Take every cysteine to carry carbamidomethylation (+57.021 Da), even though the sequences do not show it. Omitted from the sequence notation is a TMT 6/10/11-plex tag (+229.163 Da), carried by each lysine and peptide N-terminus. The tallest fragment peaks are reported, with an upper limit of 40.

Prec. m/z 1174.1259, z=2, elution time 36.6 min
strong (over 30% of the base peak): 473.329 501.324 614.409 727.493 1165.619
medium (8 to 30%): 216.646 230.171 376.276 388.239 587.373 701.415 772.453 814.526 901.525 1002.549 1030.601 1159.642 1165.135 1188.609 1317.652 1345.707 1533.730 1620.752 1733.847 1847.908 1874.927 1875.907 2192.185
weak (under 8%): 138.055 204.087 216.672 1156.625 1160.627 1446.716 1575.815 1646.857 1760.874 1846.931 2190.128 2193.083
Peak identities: 376.276 (y1 +K), 473.329 (y2 +P), 587.373 (y3 +N), 701.415 (y4 +N), 772.453 (y5 +A), 1002.549 (y7 +TE), 1188.609 (y9 +GE), 1317.652 (y10 +E), 1533.730 (y12 +SE), 1620.752 (y13 +S), 1733.847 (y14 +I), 1846.931 (y15 +L), 388.239 (b2 +GT), 501.324 (b3 +I), 614.409 (b4 +L), 727.493 (b5 +I), 814.526 (b6 +S), 1030.601 (b8 +SE), 1159.642 (b9 +E), 1345.707 (b11 +GE), 1575.815 (b13 +TE), 1760.874 (b15 +AN), 1874.927 (b16 +N), 1165.619 (prec-NH3^2), 230.171 (tag ion)
Sequence: GTILISSEEGETEANNPK [0.99]
Modified residues: only the fixed ones | Molecular formula: C94[13C]8H169N23[15N]2O37 | Error: +2.2 ppm | Share of listed intensity explained: 81% | Bond coverage: 13 of 17 | Protein: SUMO-activating enzyme subunit 2 (Uba2, B1WC32) | Location: 486-503 | Protein's organism: Rattus norvegicus | Precursor neutral mass: 2346.237 Da | Order not shown by the fragments: G1-T2, S7-E8, G10-E11, T12-E13

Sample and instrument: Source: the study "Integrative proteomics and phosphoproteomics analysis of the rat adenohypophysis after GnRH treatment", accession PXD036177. Sample from Rattus norvegicus. The sample: material: adenohypophysis; multiplexed conditions: negative control and GnRH (gonadorelin) treated. The protease used was trypsin. The fragmentation method was HCD, and the measurements were made on Q Exactive HF.